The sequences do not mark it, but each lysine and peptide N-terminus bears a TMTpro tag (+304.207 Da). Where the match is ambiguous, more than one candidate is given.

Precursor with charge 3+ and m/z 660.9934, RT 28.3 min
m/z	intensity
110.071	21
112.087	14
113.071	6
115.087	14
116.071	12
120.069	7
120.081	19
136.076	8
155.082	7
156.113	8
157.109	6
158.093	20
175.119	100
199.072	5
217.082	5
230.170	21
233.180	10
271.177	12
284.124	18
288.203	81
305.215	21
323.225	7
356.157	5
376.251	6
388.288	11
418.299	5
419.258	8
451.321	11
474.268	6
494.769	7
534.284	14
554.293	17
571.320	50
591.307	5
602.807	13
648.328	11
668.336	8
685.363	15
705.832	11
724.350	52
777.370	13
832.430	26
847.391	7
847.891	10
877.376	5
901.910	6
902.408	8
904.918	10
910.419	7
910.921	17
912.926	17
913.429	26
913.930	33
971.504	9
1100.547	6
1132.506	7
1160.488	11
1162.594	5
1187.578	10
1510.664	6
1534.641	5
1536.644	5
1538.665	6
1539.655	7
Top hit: GGDGGESERFNPGELR - secure
Mods: only the fixed ones; Elemental formula: C76[13C]7H130N24[15N]2O30; Precursor mass error: -1.9 ppm; Explained intensity: 65%; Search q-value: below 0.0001; Protein's organism: Homo sapiens; Residues whose order the peaks leave open: G1-G2, S7-E8, G13-E14
Marked peaks:
m/z 112.087: imm. R-NH3
m/z 120.081: imm. F
m/z 155.082: internal PG
m/z 157.109: y1-H2O
m/z 158.093: y1-NH3
m/z 175.119: y1
m/z 199.072: internal ES-H2O
m/z 217.082: internal ES
m/z 271.177: y2-NH3
m/z 284.124: internal PGE
m/z 288.203: y2
m/z 305.215: cleaved tag
m/z 419.258: b2
m/z 474.268: y4
m/z 494.769: y8^2
m/z 534.284: b3
m/z 554.293: y5-NH3
m/z 571.320: y5
m/z 591.307: b4
m/z 602.807: y10^2
m/z 648.328: b5
m/z 668.336: y6-NH3
m/z 685.363: y6
m/z 705.832: b11^2
m/z 724.350: y13^2
m/z 777.370: b6
m/z 832.430: y7
m/z 847.391: b14^2
m/z 847.891: b14^2 13C
m/z 971.504: y8-NH3
m/z 1100.547: y9-NH3
m/z 1187.578: y10-NH3

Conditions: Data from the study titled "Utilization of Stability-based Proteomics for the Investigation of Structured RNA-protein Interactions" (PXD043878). Sample species: Homo sapiens. The sample: strain: LNCaP; material: nuclear lysate. Protease: trypsin. Fragmentation by HCD; spectra measured on Orbitrap Exploris 480.